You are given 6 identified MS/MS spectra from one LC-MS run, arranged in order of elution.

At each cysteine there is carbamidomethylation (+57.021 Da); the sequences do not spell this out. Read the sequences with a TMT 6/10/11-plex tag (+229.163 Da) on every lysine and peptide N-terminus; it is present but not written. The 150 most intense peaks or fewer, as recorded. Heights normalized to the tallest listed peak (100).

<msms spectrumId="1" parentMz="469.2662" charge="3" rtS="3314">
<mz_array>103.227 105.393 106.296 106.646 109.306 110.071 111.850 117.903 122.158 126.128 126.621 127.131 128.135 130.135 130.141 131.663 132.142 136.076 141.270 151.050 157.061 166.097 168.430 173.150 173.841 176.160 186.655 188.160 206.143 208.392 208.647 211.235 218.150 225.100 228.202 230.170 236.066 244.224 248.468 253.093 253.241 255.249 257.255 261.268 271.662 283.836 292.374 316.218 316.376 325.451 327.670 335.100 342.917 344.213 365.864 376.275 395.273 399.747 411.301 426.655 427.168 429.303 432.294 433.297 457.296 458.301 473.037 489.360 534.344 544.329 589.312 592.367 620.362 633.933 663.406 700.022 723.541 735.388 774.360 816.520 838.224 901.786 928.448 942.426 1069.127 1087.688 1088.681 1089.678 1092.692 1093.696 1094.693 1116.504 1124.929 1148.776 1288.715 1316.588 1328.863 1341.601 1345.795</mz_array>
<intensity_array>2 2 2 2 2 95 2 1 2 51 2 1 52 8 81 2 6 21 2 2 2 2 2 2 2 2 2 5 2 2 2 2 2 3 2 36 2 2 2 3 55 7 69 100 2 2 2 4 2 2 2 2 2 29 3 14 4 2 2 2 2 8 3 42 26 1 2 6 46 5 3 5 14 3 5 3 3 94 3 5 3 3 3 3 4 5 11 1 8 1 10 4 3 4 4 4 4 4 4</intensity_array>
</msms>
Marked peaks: imm H (110.071), reporter ion (126.128), reporter ion (127.131), reporter ion (128.135), reporter ion (130.135), reporter ion (130.141), imm Y (136.076), DH-CO internal (225.100), tag ion (230.170), DH internal (253.093), a1 (316.218), b1 (344.213), y1 (376.275), a2 (429.303), y2 (433.297), b2 (457.296), b2 iso1 (458.301), y3 (534.344), a3 (592.367), b3 (620.362), b4 (735.388)
ID: NIYDHTGK
Estimated confidence: 99%
Other contenders: nothing close
Chemical formula: C57[13C]8H102N14[15N]2O18
Share of listed intensity explained: 58%

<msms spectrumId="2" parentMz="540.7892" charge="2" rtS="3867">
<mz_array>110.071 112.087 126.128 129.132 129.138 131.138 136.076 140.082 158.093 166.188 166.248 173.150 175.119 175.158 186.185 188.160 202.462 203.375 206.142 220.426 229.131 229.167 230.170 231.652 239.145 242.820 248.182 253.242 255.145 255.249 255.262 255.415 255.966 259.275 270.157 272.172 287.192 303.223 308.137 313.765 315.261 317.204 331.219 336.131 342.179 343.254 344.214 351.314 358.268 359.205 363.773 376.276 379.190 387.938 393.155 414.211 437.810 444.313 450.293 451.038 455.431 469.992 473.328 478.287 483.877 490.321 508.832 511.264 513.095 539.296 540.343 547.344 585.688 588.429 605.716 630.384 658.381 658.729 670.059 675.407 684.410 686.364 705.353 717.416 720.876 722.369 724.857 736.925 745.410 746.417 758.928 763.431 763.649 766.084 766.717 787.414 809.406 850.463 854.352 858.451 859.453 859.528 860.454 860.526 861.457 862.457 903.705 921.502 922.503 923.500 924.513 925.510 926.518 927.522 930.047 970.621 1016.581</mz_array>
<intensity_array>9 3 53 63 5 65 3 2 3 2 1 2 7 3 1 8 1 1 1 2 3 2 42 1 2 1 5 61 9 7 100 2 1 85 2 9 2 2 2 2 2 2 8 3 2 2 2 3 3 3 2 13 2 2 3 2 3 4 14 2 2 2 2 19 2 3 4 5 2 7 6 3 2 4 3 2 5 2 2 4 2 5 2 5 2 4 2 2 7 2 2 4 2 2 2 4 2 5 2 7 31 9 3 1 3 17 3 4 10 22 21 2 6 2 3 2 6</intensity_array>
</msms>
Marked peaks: imm R-NH3 (112.087), reporter ion (126.128), reporter ion (129.132), reporter ion (129.138), reporter ion (131.138), y1-NH3 (158.093), y1 (175.119), tag ion (230.170), y2-NH3 (255.145), y2 (272.172), a1 (303.223), b1 (331.219), y3-NH3 (342.179), y3 (359.205), a2 (450.293), b2 (478.287), y5-CH4SO (539.296), a3 (547.344), b4-CH4SO (658.381), y6-CH4SO (686.364), b4 (722.369), b5-CH4SO (745.410), b5-CH4SO iso1 (746.417), b5 (809.406)
ID: TFPM[Oxidation]SPR
Estimated confidence: 90%
Other contenders: nothing close
Chemical formula: C45[13C]4H78N11[15N]O13S
Share of listed intensity explained: 36%

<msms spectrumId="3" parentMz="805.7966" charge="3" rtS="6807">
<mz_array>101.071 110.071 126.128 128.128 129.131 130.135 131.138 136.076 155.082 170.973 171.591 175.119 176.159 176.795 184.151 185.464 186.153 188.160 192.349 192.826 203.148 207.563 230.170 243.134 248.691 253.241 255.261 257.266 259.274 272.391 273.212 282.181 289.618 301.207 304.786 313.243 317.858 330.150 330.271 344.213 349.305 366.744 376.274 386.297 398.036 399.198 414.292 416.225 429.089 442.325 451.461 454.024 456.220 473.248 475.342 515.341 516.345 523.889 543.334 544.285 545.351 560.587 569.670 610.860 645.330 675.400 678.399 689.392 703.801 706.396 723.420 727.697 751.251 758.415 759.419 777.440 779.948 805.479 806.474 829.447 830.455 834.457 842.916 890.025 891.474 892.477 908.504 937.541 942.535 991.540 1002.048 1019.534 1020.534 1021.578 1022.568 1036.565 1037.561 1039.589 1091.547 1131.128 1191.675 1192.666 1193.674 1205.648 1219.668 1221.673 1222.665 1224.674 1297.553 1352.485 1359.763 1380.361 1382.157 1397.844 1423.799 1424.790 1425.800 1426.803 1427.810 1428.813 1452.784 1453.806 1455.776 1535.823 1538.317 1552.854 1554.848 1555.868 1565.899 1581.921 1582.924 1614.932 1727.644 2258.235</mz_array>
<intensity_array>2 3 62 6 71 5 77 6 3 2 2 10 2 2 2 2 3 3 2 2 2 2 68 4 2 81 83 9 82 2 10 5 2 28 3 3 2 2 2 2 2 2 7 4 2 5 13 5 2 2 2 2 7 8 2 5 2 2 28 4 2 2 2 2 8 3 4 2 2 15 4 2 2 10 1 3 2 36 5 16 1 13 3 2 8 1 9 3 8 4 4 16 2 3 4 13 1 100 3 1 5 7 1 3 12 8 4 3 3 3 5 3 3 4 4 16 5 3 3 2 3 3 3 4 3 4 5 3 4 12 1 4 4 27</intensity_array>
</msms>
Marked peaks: imm Q (101.071), reporter ion (126.128), reporter ion (128.128), reporter ion (129.131), reporter ion (130.135), reporter ion (131.138), imm Y (136.076), y1 (175.119), tag ion (230.170), a1 (273.212), PLA internal (282.181), b1 (301.207), a2 (386.297), y4-NH3 (399.198), b2 (414.292), y4 (416.225), y5-NH3 (456.220), y5 (473.248), a3 (515.341), a3 iso1 (516.345), b3 (543.334), y6 (544.285), y7 (645.330), a4 (678.399), b4 (706.396), y8 (758.415), y8 iso1 (759.419), y9 (829.447), y9 iso1 (830.455), b5 (834.457), b6 (891.474), b6 iso1 (892.477), y10 (942.535), a7 (991.540), b7 (1019.534), b7 iso1 (1020.534), y11-H2O (1021.578), y11-NH3 (1022.568), y11 (1039.589), b8-NH3 (1359.763), y14 (1581.921), y14 iso1 (1582.924)
ID: AIEYQGQKPLAITAGPGSR
Estimated confidence: 99%
Other contenders: nothing close
Chemical formula: C102[13C]8H181N27[15N]2O31
Share of listed intensity explained: 52%
From protein: Uncharacterized protein (MGAL_10B021717, A0A8B6FP69)
Position in protein: 53-71
Protein's organism: Mytilus galloprovincialis

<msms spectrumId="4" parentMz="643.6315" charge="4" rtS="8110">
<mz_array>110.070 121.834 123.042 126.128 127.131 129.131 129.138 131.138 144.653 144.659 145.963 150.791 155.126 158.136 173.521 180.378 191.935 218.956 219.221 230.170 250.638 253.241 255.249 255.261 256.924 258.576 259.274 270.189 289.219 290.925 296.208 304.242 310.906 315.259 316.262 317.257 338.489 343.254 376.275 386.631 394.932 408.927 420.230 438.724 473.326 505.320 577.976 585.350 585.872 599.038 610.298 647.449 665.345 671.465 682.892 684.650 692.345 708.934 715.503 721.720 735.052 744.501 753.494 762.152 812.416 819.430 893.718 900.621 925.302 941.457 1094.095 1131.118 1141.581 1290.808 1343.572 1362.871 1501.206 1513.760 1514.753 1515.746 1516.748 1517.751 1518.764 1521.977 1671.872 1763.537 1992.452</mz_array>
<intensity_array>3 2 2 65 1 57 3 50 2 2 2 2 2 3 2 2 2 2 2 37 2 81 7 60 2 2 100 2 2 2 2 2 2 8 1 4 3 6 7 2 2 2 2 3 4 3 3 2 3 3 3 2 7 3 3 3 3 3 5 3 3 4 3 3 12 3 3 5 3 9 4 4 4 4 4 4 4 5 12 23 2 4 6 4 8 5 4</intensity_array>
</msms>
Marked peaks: reporter ion (126.128), reporter ion (127.131), reporter ion (129.131), reporter ion (129.138), reporter ion (131.138), tag ion (230.170), a1 (315.259), a1 iso1 (316.262), b1 (343.254), y1 (376.275), y2 (505.320), y3 (665.345), y4 (812.416), b4 (900.621), y5 (941.457), y9 (1671.872)
ID: LSKLPEFKEFCEK
Estimated confidence: 90%
Other contenders: nothing close
Chemical formula: C108[13C]16H199N21[15N]4O30S
Share of listed intensity explained: 37%
From protein: Arginine kinase (MGAL_10B039074, A0A8B6G3L2)
Position in protein: 306-318
Protein's organism: Mytilus galloprovincialis

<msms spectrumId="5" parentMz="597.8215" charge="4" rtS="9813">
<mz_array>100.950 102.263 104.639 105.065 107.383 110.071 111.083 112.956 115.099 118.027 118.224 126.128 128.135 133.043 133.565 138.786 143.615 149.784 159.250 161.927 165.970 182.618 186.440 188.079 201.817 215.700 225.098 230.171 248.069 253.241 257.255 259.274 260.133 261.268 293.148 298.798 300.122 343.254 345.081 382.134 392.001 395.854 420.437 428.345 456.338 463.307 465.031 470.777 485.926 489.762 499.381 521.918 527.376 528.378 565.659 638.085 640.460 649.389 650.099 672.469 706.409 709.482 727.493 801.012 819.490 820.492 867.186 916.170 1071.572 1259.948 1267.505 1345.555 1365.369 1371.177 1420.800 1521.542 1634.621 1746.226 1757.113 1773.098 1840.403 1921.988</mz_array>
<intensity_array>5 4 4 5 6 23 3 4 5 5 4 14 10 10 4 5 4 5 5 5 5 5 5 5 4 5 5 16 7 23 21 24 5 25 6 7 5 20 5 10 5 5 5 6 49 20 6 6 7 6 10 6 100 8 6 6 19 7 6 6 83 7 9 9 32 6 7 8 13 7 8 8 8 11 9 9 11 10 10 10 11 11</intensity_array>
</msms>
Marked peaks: imm H (110.071), reporter ion (126.128), reporter ion (128.135), imm C(cam) (133.043), tag ion (230.171), SC internal (248.069), b1 (343.254), EDH internal (382.134), a2 (428.345), b2 (456.338), y2 (463.307), a3 (499.381), b3 (527.376), b3 iso1 (528.378), b4 (640.460), y3 (649.389), y4 (706.409), b5-H2O (709.482), b5 (727.493), y5 (819.490), y5 iso1 (820.492), y7 (1071.572)
ID: LIALSCDSVEDHLGWSK
Estimated confidence: 99%
Other contenders: nothing close
Chemical formula: C100[13C]8H172N24[15N]2O32S
Share of listed intensity explained: 52%
From protein: Peroxiredoxin 6, 1-Cys peroxiredoxin (MGAL_10B004040, A0A8B6FA66)
Position in protein: 74-90
Protein's organism: Mytilus galloprovincialis

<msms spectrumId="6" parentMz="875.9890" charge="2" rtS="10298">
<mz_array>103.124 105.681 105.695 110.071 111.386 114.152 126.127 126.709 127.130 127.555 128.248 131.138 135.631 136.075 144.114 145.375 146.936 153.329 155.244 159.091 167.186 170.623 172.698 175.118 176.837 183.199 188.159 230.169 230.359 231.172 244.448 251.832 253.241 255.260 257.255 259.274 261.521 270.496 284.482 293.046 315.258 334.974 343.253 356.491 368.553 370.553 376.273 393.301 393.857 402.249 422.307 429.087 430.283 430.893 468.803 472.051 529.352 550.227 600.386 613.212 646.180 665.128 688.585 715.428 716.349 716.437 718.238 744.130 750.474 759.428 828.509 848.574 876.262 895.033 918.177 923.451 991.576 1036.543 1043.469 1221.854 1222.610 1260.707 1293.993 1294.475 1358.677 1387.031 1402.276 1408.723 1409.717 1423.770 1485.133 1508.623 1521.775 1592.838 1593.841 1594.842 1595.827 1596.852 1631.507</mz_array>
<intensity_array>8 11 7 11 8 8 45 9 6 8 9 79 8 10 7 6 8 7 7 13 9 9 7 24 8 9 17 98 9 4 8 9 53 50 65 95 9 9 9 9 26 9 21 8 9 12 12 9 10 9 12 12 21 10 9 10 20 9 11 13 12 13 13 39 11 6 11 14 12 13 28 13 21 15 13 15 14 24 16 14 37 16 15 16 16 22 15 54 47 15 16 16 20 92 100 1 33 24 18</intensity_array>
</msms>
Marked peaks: reporter ion (126.127), reporter ion (127.130), reporter ion (131.138), imm Y (136.075), imm W (159.091), y1 (175.118), tag ion (230.169), tag ion iso1 (231.172), a1 (315.258), b1 (343.253), y3 (402.249), b2 (430.283), b3 (529.352), b4 (715.428), b4 iso1 (716.437), b5 (828.509), y7 (923.451), b6 (991.576), y8 (1036.543), y9 (1222.610), y11 (1408.723), y11 iso1 (1409.717)
ID: ISVWLYEQTNLR
Estimated confidence: 99%
Other contenders: nothing close
Chemical formula: C78[13C]4H128N19[15N]O22
Share of listed intensity explained: 33%
From protein: Small nuclear ribonucleoprotein E (MGAL_10B018075, A0A8B6CP63)
Position in protein: 30-41
Protein's organism: Mytilus galloprovincialis

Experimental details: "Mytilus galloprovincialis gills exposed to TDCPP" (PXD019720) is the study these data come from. This one is from Mytilus galloprovincialis. The sample: run type: fraction series; material: gills; mixed conditions: control, solvent control (acetone) and TDCPP 10 µg/L at 7 and 28 days; extract: high pH reversed-phase peptide fraction; fraction: fraction 7. Enzymatic digestion was performed using trypsin. Recorded on LTQ Orbitrap Elite.